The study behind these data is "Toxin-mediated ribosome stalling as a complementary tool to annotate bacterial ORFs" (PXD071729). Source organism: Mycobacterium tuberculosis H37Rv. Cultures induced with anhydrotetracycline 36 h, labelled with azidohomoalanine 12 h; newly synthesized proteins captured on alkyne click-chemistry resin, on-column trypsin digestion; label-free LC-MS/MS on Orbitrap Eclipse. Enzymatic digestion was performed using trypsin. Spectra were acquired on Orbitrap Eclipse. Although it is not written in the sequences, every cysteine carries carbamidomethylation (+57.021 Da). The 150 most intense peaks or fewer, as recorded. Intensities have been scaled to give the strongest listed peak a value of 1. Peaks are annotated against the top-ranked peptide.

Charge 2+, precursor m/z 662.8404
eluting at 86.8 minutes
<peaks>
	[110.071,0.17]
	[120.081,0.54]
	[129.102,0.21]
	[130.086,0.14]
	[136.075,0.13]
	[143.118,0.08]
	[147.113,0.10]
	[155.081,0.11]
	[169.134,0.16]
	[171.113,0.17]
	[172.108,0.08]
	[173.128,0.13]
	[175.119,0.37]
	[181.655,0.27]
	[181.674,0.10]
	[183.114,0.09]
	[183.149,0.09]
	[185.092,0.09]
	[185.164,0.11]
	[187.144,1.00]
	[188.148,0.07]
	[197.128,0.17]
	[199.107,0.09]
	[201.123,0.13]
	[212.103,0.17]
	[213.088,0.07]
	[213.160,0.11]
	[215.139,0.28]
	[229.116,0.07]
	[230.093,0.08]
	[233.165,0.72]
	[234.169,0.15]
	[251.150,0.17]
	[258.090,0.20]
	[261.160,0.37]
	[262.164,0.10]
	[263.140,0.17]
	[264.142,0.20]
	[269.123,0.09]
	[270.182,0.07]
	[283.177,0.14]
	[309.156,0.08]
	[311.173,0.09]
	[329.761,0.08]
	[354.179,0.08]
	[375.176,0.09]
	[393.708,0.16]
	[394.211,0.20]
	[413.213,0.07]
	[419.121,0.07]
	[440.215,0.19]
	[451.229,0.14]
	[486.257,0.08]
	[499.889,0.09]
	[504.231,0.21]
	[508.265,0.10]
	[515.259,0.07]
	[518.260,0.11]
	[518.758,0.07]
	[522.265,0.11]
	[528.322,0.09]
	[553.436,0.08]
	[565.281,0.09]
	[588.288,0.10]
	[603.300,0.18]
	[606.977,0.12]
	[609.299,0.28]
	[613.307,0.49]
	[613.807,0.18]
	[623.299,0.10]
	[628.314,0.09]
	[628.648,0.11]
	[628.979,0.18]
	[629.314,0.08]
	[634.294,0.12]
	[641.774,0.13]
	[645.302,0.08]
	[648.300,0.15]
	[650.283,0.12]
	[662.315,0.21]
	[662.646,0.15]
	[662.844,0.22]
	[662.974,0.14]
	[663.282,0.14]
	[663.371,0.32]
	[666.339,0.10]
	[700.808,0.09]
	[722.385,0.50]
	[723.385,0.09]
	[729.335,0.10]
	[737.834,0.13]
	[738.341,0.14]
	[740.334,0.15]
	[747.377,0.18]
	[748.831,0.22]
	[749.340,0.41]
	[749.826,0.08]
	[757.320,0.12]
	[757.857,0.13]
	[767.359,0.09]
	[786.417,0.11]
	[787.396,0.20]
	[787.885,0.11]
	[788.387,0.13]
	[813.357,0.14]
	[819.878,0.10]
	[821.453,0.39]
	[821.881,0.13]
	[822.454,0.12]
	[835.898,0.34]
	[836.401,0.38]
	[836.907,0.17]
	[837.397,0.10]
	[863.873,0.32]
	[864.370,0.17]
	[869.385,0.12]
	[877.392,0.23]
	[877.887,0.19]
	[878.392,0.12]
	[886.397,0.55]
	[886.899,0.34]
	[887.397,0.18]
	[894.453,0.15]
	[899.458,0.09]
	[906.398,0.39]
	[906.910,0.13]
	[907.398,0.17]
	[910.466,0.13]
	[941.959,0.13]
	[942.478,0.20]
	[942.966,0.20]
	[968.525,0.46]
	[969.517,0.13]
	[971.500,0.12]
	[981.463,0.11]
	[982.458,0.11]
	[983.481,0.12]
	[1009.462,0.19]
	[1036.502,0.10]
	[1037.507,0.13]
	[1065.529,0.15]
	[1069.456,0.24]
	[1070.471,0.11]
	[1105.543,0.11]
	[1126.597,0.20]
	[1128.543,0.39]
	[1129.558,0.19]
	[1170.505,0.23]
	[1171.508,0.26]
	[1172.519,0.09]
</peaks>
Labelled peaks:
m/z 175.12: y1 +R
m/z 522.27: y4 +PYS
m/z 609.30: y5 +S
m/z 722.39: y6 +I
m/z 821.45: y7 +V
m/z 968.53: y8 +F
m/z 1128.54: y9 +C
m/z 613.31: y10^2 +P
m/z 197.13: b2 +VP
m/z 504.23: b4 +CF
m/z 603.30: b5 +V
m/z 169.13: a2
m/z 662.84: parent^2
m/z 120.08: imm(F)
m/z 136.08: imm(Y)
m/z 613.81: y10^2 isotope
m/z 723.39: y6 isotope
m/z 822.45: y7 isotope
Putative peptide: VPCFVISPYSR (confidence 99%)
Mods: only the fixed ones; Explained intensity: 19%; Bonds covered: 8 of 10; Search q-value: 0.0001; Measured neutral mass: 1323.666 Da; Residues the ladder does not order: P8-S10
Likely also present: LFLDPTQTYSCAHFER/3 at m/z 662.31, with b2 261.16, y3 451.23, y4 588.29, y8 1069.46, y9 1170.51